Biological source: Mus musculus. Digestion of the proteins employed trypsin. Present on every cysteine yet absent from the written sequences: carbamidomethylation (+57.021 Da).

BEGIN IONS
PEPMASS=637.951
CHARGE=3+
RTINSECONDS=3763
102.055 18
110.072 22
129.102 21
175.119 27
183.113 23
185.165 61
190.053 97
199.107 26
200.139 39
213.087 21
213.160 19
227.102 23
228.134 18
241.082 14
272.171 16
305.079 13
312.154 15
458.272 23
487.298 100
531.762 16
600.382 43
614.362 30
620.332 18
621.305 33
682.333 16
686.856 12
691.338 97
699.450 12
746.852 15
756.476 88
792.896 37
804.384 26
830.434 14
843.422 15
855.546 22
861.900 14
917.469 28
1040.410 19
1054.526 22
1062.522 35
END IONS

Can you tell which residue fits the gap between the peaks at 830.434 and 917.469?
The two peaks differ by 87.035; this matches serine (S), residue mass 87.032.

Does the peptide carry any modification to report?
Yes, it carries acetylation on the N-terminus and oxidation on M1.

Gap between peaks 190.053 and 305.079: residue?
Taking the difference yields 115.026, in agreement with aspartate (D), residue mass 115.027.

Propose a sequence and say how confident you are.
1. [+42.0106]-M[+15.9949]DPEPTEHSTDGVSVPR	very strong

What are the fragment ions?
y13++: 691.338
b1: 190.053
y6: 614.362
y9: 917.469
y1: 175.119
y15++: 804.384
y4: 458.272
H immonium: 110.072
y10: 1054.526
E immonium: 102.055
y13-H2O++: 682.333
y2: 272.171
y14-H2O++: 746.852
y8: 830.434
y16++: 861.900
b2-CH4SO: 241.082
b2: 305.079
Probably mixed in: QVTPDGESDEVGVIPSKR [z=3] - b2 228.134, y4 487.298, y5 600.382, y6 699.450, y7 756.476, y8 855.546